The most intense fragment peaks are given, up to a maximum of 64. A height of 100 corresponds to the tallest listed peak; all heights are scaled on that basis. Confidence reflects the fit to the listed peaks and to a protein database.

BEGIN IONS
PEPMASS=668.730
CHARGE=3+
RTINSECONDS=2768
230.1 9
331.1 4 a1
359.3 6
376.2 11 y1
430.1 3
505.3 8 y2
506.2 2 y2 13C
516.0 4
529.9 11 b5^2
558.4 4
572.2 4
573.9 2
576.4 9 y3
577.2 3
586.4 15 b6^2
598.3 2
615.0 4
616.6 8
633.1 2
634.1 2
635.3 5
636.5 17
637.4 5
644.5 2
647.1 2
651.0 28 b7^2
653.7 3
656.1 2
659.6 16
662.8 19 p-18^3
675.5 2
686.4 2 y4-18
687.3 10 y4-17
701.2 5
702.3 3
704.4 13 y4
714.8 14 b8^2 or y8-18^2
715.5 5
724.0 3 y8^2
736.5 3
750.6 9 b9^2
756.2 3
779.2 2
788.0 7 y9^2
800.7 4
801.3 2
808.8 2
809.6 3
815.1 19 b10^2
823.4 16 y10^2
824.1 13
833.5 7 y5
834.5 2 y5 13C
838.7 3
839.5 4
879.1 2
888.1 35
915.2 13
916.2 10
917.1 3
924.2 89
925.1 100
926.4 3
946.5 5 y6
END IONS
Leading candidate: [+229.1629]-EAQE[+14.0157]K[+229.1629]LEQAEK[+229.1629]
Match confidence: 90%
Monoisotopic mass: 2003.1508 Da; Matched intensity: 34%; Bond coverage: 9 of 10; Protein match: Tropomyosin beta chain (TPM2, P07951); Taxon: Homo sapiens; Neutral mass: 2003.168 Da; Order not fixed by the main ion series: E4-K5

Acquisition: Material from Homo sapiens was analysed. Sample details: material: formalin-fixed paraffin-embedded tumour tissue; clinical group: soft tissue sarcoma; mixed: 10 sarcoma patient samples plus pooled reference; fraction: high-pH fraction 04. Protease for the digest: trypsin. Which instrument and fragmentation? Orbitrap Fusion Lumos and CID. Low-resolution MS/MS; allow 0.5 m/z on fragment masses.